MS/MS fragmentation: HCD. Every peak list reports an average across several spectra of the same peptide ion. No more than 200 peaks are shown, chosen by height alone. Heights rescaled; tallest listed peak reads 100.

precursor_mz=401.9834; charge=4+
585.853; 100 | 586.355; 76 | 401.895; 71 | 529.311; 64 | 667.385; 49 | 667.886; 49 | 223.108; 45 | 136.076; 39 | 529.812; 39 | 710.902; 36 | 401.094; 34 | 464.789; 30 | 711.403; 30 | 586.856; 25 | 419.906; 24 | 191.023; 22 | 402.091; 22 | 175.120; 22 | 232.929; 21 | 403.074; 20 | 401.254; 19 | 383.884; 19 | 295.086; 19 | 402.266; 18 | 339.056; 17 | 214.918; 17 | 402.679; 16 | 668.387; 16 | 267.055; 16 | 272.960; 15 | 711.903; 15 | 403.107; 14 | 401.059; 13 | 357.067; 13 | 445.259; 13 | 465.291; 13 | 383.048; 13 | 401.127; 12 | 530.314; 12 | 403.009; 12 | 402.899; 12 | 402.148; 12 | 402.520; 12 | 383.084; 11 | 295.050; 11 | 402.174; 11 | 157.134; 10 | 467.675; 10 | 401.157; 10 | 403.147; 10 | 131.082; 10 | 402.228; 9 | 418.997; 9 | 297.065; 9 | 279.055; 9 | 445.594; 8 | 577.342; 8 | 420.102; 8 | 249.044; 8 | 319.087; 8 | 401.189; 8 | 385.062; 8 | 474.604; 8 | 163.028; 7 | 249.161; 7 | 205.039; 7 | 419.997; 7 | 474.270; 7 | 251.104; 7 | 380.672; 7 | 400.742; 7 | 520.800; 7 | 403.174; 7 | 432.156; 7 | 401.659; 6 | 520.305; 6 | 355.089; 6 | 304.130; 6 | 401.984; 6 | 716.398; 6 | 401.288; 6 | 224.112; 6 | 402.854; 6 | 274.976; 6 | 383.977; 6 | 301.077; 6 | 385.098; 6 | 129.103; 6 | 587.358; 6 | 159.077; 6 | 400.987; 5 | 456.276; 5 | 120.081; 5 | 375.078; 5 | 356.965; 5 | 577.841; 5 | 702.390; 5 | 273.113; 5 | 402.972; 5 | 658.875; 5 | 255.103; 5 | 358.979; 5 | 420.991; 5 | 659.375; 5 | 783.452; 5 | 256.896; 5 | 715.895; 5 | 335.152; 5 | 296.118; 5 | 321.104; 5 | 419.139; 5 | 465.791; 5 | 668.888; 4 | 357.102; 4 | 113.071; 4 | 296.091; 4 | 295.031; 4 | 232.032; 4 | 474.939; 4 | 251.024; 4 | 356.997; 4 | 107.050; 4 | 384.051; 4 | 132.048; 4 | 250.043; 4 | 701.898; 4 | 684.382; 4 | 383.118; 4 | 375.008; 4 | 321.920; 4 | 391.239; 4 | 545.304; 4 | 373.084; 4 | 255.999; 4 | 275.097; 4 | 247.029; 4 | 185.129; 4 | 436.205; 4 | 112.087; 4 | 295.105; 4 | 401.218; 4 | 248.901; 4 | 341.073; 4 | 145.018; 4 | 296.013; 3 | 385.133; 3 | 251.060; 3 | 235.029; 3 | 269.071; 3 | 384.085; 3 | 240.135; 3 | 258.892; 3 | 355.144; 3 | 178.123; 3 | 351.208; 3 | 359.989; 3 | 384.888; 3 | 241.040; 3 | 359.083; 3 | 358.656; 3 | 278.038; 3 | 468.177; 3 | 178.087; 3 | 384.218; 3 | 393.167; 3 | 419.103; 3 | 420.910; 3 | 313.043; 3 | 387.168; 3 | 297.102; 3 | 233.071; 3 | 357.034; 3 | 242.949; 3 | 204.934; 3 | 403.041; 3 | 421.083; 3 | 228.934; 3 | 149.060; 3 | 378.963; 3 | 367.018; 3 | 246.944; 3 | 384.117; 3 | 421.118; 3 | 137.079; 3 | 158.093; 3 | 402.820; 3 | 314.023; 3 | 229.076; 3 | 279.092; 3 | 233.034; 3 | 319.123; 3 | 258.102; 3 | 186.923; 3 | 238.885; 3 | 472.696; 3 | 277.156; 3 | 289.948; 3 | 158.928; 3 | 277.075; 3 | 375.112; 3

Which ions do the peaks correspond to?
175.12,y1 +R
545.30,y4 +QLE
351.21,y5++ +R
464.79,y7++ +KV
529.31,y8++ +E
585.85,y9++ +L
667.39,y10++ +Y
445.26,y10+++
710.90,y11++ +S
474.27,y11+++
185.13,b2 +LA
158.09,y1-NH3
684.38,y5-NH3
783.45,y6-NH3
456.28,y7-NH3++
520.31,y8-H2O++
520.80,y8-NH3++
577.34,y9-NH3++
658.88,y10-NH3++
701.90,y11-H2O++
702.39,y11-NH3++
157.13,a2
401.98,parent++++
131.08,internal AS-CO
159.08,internal AS
223.11,internal SY-CO
249.16,internal YL-CO
251.10,internal SY
277.16,internal YL
112.09,immonium R-NH3
136.08,immonium Y
137.08,immonium Y iso1
224.11,internal SY-CO iso1
445.59,y10+++ iso1
465.29,y7++ iso1
465.79,y7++ iso2
474.60,y11+++ iso1
474.94,y11+++ iso2
529.81,y8++ iso1
530.31,y8++ iso2
577.84,y9-NH3++ iso1
586.36,y9++ iso1
586.86,y9++ iso2
587.36,y9++ iso3
659.38,y10-NH3++ iso1
667.89,y10++ iso1
668.39,y10++ iso2
668.89,y10++ iso3
711.40,y11++ iso1
711.90,y11++ iso2

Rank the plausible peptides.
LASYLEKVRQLER
Estimated probability: 99%